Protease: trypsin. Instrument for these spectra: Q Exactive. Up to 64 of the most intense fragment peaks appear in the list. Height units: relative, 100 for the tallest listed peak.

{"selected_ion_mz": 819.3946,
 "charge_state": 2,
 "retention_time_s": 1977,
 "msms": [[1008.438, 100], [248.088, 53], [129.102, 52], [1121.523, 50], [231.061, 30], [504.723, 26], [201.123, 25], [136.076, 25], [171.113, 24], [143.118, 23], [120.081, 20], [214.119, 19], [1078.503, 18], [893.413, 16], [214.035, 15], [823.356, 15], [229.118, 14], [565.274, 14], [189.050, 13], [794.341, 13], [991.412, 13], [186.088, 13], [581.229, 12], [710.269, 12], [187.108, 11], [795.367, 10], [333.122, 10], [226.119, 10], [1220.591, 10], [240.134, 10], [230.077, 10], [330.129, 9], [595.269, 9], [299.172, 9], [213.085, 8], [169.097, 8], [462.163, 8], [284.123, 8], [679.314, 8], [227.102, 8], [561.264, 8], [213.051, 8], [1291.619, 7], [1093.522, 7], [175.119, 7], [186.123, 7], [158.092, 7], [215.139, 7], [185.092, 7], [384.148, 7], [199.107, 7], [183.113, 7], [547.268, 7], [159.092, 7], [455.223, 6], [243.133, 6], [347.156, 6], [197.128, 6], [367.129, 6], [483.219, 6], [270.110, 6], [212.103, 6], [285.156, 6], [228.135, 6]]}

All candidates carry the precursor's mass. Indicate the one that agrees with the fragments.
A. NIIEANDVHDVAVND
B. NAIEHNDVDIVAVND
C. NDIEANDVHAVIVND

Option B: NAIEHNDVDIVAVND.

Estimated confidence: firm, 99%
Peak labels:
internal VA-CO	143.118
a2	158.092
internal VA	171.113
b2	186.088
internal VN-CO	186.123
internal DI-CO	201.123
internal VN	214.119
internal IE-CO	215.139
internal DI	229.118
y2-H2O	230.077
y2-NH3	231.061
internal IE	243.133
y2	248.088
internal AVN	285.156
b3	299.172
y3-NH3	330.129
y3	347.156
b9^2	504.723
b5-H2O	547.268
b10^2	561.264
b5	565.274
b6	679.314
b7	794.341
b8	893.413
b9-NH3	991.412
b9	1008.438
a10	1093.522
b10	1121.523
b11	1220.591
b12	1291.619